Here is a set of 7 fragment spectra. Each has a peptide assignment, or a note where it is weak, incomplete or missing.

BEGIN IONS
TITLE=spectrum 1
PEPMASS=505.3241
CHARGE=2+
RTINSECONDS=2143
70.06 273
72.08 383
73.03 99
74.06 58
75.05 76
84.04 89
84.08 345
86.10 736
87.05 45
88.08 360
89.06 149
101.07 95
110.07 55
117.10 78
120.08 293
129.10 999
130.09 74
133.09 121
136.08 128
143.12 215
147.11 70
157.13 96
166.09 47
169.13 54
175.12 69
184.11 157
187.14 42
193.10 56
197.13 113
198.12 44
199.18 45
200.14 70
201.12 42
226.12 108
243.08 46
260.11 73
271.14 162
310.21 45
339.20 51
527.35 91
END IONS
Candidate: [Carbamidomethyl]-VNIVPVIAK (35%)
Peaks accounted for: 70.06 imm P, 72.08 imm V, 84.08 imm K-NH3, 86.10 imm L/I, 87.05 imm N, 129.10 a1, 130.09 y1-NH3, 147.11 y1, 169.13 int(VP-CO), 197.13 int(VP), 200.14 y2-H2O, 201.12 y2-NH3, 271.14 b2, 310.21 int(IVP), 527.35 y5

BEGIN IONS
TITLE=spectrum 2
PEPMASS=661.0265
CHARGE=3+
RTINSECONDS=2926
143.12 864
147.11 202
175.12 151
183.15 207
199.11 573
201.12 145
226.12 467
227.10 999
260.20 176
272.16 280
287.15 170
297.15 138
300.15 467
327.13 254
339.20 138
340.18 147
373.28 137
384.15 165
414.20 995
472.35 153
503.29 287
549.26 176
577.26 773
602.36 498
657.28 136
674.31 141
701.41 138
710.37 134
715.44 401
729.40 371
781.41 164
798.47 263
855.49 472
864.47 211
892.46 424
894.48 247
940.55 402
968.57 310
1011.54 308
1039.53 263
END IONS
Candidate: [Carbamidomethyl]-LENYPIPELGPNDVLLK (75%)
Peaks accounted for: 143.12 a1, 147.11 y1, 199.11 int(PE-CO), 227.10 int(PE), 260.20 y2, 272.16 a2, 300.15 b2, 327.13 int(PND), 340.18 int(IPE), 373.28 y3, 384.15 int(GPND), 414.20 b3, 472.35 y4, 549.26 a4, 577.26 b4, 657.28 b5-NH3, 674.31 b5, 701.41 y6, 798.47 y7, 855.49 y8, 968.57 y9

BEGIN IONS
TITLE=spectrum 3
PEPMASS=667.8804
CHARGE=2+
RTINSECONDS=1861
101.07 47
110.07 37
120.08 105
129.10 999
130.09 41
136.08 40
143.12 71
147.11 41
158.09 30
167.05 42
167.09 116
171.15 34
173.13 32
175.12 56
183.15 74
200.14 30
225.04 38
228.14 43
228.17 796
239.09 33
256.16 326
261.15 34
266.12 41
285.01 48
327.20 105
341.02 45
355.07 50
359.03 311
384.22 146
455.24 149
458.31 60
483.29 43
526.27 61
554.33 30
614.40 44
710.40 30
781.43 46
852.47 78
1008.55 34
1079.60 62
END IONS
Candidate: LNVGGLAH[Carbamidomethyl]EVLR (30%); else LNVGGLAHE[Carbamidomethyl]VLR (5%)
Peaks accounted for (best match): 110.07 imm H, 158.09 y1-NH3, 175.12 y1, 200.14 a2, 228.14 b2, 327.20 b3, 384.22 b4, 554.33 b6, 710.40 y5, 781.43 y6, 1008.55 y9

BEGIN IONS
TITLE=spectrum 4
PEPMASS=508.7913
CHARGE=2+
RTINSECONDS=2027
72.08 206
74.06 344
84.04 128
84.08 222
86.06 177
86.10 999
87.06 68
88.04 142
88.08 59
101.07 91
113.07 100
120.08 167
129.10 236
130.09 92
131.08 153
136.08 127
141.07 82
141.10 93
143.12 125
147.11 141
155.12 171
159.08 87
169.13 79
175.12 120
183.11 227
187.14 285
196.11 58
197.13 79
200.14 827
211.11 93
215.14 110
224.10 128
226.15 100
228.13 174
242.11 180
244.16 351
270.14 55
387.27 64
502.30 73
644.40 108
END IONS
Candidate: NLTSVDLVR (60%)
Peaks accounted for: 72.08 imm V, 74.06 imm T, 86.10 imm L/I, 87.06 a1, 88.04 imm D, 175.12 y1, 200.14 a2, 211.11 b2-NH3, 228.13 b2, 387.27 y3, 502.30 y4

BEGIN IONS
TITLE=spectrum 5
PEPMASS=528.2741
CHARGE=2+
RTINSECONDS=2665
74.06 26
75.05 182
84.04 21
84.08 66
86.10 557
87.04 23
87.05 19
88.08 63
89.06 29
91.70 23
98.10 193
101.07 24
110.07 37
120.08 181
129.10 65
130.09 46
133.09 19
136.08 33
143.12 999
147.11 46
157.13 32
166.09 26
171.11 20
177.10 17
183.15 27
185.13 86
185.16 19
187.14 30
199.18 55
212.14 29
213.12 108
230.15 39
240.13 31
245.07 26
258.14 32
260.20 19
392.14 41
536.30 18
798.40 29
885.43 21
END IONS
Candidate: [Carbamidomethyl]-ISFDEFIK (65%)
Peaks accounted for: 84.04 imm E-H2O, 84.08 imm K-NH3, 86.10 imm L/I, 120.08 imm F, 129.10 y1-H2O, 130.09 y1-NH3, 143.12 a1, 147.11 y1, 171.11 b1, 230.15 a2, 240.13 b2-H2O, 245.07 int(DE), 258.14 b2, 260.20 y2, 392.14 int(FDE), 536.30 y4, 798.40 y6, 885.43 y7

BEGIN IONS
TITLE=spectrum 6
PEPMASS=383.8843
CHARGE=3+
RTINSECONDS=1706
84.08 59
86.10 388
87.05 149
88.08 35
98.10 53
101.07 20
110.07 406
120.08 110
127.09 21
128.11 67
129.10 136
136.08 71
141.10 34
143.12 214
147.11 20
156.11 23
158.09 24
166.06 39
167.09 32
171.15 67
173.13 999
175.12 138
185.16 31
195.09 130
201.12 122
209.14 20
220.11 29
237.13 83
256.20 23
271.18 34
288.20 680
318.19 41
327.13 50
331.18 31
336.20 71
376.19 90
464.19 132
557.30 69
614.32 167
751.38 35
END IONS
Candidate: SLVVHGPGDIR (95%)
Elemental formula: C50H84N16O15 | Matched intensity: 72% | Bonds covered: 6 of 10 | Residues the ladder does not order: S1-L2, P7-D9
Peaks accounted for: 86.10 imm L/I, 110.07 imm H, 158.09 y1-NH3, 167.09 int(HG-CO), 173.13 a2, 175.12 y1, 195.09 int(HG), 201.12 b2, 209.14 int(VH-CO), 237.13 int(VH), 271.18 y2-NH3, 288.20 y2, 327.13 int(GPGD), 336.20 int(VVH), 376.19 y7(2+), 557.30 y5, 614.32 y6, 751.38 y7

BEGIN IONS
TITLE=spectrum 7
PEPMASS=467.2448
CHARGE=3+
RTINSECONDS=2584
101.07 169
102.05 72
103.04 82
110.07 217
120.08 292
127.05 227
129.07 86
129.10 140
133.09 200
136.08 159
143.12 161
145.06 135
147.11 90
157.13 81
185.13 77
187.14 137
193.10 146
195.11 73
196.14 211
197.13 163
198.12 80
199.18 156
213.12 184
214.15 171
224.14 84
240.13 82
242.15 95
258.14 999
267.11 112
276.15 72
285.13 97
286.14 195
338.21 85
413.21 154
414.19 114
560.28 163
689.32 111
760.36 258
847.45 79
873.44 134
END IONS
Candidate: [Carbamidomethyl]-DLQILAEFHEK (70%)
Peaks accounted for: 101.07 imm Q, 102.05 imm E, 110.07 imm H, 120.08 imm F, 129.10 y1-H2O, 145.06 a1, 147.11 y1, 157.13 int(LA-CO), 185.13 int(LA), 214.15 int(LQ-CO), 242.15 int(LQ), 258.14 a2, 267.11 int(HE), 276.15 y2, 285.13 int(FH), 286.14 b2, 413.21 y3, 560.28 y4, 689.32 y5, 760.36 y6, 873.44 y7

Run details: Enzyme used for proteolysis: trypsin. Precursor fragmentation: HCD.